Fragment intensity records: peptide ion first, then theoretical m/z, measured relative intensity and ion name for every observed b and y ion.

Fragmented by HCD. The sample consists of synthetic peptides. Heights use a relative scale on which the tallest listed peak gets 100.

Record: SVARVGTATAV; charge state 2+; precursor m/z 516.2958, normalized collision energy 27
118.086	47	y1
187.108	41	b2
189.123	100	y2
258.145	5	b3
290.171	18	y3
336.195	3	b7(2+)
361.208	3	y4
371.714	11	b8(2+)
414.246	16	b4
422.238	51	b9(2+)
423.246	1	y9(2+)
457.756	21	b10(2+)
462.256	1	y5
513.314	11	b5
519.277	1	y6
570.336	8	b6
618.346	2	y7
671.383	14	b7
742.421	51	b8
774.447	3	y8
843.468	89	b9
845.484	36	y9
914.505	58	b10

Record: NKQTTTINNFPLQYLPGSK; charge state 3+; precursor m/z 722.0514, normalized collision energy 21
147.113	2	y1
291.166	2	y3
337.677	1	b6(2+)
388.219	50	y4
396.716	1	y7(2+)
451.241	4	b8(2+)
472.251	3	b4
501.303	8	y5
501.785	82	y9(2+)
508.262	25	b9(2+)
575.319	14	y10(2+)
581.796	58	b10(2+)
630.323	3	b11(2+)
664.366	16	y6
674.347	4	b6
686.865	3	b12(2+)
689.362	8	y12(2+)
750.894	3	b13(2+)
787.431	11	b7
792.425	14	y7
832.426	4	b14(2+)
888.968	5	b15(2+)
901.474	4	b8
905.509	9	y8
961.505	6	y17(2+)
1002.562	100	y9
1015.517	8	b9
1149.630	4	y10
1162.585	15	b10

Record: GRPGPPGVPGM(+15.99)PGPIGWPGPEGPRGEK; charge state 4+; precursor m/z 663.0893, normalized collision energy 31
147.113	2	y1
214.130	4	b2
233.132	2	b5(2+)
281.658	1	b6(2+)
310.169	3	b7(2+)
322.180	1	y6(2+)
359.703	12	b8(2+)
368.204	2	b4
408.230	2	b9(2+)
435.227	7	y8(2+)
436.741	7	b10(2+)
463.738	2	y9(2+)
465.257	2	b5
492.925	8	y14(3+)
510.258	22	b11(2+)
511.932	1	y15(3+)
512.265	49	y10(2+)
544.283	19	y16(3+)
558.785	1	b12(2+)
586.331	1	y5
587.295	5	b13(2+)
593.294	4	y17(3+)
605.304	4	y11(2+)
619.331	20	b7
633.815	10	y12(2+)
643.352	8	y6
644.653	33	y19(3+)
718.399	93	b8
738.883	25	y14(2+)
761.384	1	y23(3+)
767.394	14	y15(2+)
772.395	2	y7
815.920	100	y16(2+)
869.448	8	y8
872.474	12	b10
889.438	3	y17(2+)
917.949	5	y18(2+)
926.469	9	y9
966.475	14	y19(2+)
1019.509	16	b11
1023.522	44	y10
1173.583	1	b13
1209.601	2	y11
1266.623	6	y12

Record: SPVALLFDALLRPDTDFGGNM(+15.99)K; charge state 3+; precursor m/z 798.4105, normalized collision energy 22
147.113	16	y1
185.092	12	b2
284.160	41	b3
355.198	36	b4
468.282	57	b5
581.366	48	b6
627.283	29	y11(2+)
648.887	68	b12(2+)
683.825	15	y12(2+)
740.367	11	y13(2+)
775.885	20	y14(2+)
833.399	35	y15(2+)
906.933	100	y16(2+)
963.475	89	y17(2+)
1020.017	54	y18(2+)
1055.536	66	y19(2+)
1105.070	18	y20(2+)

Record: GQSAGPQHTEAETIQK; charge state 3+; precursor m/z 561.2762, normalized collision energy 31
147.113	11	y1
186.087	37	b2
273.119	9	b3
275.171	11	y2
489.303	6	y4
528.770	7	y9(2+)
641.325	20	y11(2+)
669.836	50	y12(2+)
689.383	6	y6
705.355	37	y13(2+)
748.871	100	y14(2+)
818.425	4	y7
919.473	9	y8
1056.532	6	y9

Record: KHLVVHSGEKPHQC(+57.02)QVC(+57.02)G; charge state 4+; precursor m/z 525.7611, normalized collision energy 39
236.070	100	y2
266.161	19	b2
357.724	18	b6(2+)
379.245	8	b3
478.314	10	b4
493.272	7	b13(3+)
494.272	7	b9(2+)
546.616	44	b14(3+)
577.382	7	b5
589.302	16	b15(3+)
675.375	11	b12(2+)
819.420	17	b14(2+)
883.449	8	b15(2+)